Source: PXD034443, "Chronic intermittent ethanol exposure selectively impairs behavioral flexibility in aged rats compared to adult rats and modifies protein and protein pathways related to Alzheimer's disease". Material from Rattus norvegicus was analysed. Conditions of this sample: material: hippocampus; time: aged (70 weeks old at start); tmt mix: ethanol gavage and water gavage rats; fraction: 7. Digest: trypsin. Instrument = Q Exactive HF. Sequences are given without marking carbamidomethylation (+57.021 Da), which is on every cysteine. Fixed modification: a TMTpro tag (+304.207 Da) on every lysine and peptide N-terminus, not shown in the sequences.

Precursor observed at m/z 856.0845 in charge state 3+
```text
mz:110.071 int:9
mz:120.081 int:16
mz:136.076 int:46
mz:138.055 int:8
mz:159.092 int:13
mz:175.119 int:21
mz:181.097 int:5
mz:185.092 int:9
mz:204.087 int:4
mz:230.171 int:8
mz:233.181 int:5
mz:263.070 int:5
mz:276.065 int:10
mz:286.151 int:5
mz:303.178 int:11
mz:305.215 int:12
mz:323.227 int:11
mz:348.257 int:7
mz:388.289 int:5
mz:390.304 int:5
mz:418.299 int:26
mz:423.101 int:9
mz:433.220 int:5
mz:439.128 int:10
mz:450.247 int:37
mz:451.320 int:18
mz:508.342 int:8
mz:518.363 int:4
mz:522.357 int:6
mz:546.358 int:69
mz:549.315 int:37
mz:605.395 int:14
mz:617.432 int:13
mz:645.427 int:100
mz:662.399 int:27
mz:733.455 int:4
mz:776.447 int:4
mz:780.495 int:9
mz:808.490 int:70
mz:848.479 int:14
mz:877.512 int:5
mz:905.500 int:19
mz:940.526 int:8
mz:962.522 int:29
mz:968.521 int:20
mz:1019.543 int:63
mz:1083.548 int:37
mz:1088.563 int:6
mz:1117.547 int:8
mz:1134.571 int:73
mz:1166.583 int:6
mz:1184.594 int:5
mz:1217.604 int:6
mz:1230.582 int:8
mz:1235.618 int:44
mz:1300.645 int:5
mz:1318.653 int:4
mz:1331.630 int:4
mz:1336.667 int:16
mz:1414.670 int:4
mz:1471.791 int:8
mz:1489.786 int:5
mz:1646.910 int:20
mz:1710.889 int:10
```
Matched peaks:
175.12,y_1 +R
303.18,y_2 +Q
450.25,y_3 +F
549.32,y_4 +V
662.40,y_5 +I
848.48,y_6 +W
905.50,y_7 +G
962.52,y_8 +G
1019.54,y_9 +G
1134.57,y_10 +D
1235.62,y_11 +T
1336.67,y_12 +T
418.30,b_1 +L
546.36,b_2 +Q
645.43,b_3 +V
808.49,b_4 +Y
968.52,b_5 +C
1083.55,b_6 +D
1230.58,b_7 +M[+15.9949]
1331.63,b_8 +T
286.15,y_2-NH3
433.22,y_3-NH3
1117.55,y_10-NH3
1217.60,y_11-H2O
1318.65,y_12-H2O
1166.58,b_7-CH4SO
1414.67,b_9-H2O
390.30,a_1
518.36,a_2
617.43,a_3
780.50,a_4
940.53,a_5
263.07,DM[+15.9949] internal
276.07,CD internal
423.10,CDM[+15.9949] internal
439.13,YCD internal
120.08,immonium F
136.08,immonium Y
159.09,immonium W
305.22,whole tag
Peptide call: LQVYCDM[+15.9949]TTDGGGWIVFQR (0.99)
Formula: C107[13C]7H173N27[15N]2O34S2; Calculated mass: 2565.2317 Da; Source protein: Tenascin-R (Tnr, Q05546); Protein positions: 1162-1180; Protein's organism: Rattus norvegicus; Measured neutral mass: 2565.232 Da; Residues whose order the peaks leave open: none